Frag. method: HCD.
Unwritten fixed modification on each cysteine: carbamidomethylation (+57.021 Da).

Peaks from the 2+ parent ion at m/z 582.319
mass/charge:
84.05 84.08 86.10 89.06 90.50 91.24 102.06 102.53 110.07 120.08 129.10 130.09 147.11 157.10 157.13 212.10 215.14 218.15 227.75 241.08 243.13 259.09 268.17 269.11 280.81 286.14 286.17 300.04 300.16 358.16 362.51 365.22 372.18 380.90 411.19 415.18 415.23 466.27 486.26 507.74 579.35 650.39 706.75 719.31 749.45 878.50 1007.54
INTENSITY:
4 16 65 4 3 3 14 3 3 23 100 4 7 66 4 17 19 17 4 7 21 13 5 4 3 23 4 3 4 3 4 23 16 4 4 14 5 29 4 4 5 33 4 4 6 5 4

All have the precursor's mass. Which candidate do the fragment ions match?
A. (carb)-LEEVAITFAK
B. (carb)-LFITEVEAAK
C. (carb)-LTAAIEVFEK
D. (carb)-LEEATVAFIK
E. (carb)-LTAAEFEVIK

A, sequence (carb)-LEEVAITFAK. b and y ions matched: 12 for A, 4 for B, 3 for C, 7 for D and 3 for E.

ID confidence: 99%
Matched peaks: imm(E-H2O) 84.05; imm(K-NH3) 84.08; imm(L/I) 86.10; imm(E) 102.06; imm(F) 120.08; a1 129.10; y1-NH3 130.09; y1 147.11; b1 157.10; IT internal 215.14; y2 218.15; EE-H2O internal 241.08; EE internal 259.09; b2 286.14; EVA internal 300.16; EEV internal 358.16; y3 365.22; b3 415.18; y4 466.27; y5 579.35; y6 650.39; y7 749.45; y8 878.50; y9 1007.54